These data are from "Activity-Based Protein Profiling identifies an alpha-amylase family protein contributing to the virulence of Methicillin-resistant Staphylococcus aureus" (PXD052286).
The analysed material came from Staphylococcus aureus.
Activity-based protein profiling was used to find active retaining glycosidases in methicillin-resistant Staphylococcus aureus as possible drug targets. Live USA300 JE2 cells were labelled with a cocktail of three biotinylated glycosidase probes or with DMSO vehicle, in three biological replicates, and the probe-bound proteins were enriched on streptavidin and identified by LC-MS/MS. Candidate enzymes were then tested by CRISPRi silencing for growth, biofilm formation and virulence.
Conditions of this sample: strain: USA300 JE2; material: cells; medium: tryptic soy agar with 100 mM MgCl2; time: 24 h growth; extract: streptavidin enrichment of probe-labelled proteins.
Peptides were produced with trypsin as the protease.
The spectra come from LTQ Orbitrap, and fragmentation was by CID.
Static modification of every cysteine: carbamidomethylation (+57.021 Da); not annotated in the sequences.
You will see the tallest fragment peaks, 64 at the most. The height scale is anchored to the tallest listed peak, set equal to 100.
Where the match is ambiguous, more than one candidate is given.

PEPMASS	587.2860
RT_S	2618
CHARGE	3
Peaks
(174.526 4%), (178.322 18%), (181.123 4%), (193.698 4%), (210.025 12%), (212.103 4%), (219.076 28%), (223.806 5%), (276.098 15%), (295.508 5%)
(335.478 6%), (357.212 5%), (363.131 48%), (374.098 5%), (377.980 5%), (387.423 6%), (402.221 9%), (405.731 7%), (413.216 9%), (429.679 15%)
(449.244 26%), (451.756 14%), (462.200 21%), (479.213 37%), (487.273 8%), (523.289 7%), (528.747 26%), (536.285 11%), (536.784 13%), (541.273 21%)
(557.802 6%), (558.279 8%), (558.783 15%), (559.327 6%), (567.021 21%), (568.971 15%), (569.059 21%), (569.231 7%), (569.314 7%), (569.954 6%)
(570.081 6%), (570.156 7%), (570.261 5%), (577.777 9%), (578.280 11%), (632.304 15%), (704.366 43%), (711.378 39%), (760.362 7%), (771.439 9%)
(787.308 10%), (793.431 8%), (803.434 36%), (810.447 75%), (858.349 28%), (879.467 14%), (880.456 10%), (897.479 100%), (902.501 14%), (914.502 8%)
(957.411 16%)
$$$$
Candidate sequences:
  MGPASDPMAVVDPLTMK: 0.90
Formula: C75H126N18O24S3; Calculated monoisotopic mass: 1758.8355 Da; Share of listed intensity explained: 18%; Cleavages seen: 4 of 16; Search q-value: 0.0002; Protein match: Oxygen-dependent choline dehydrogenase (betA, P60336); Residues: 482-498; Measured neutral mass: 1758.836 Da; Residues whose order the peaks leave open: M1-M8, D12-K17
Fragment ions: 402.221 [y7^2+], 451.756 [y8^2+], 487.273 [y9^2+], 704.366 [y6], 787.308 [b8], 803.434 [y7], 858.349 [b9], 902.501 [y8], 957.411 [b10]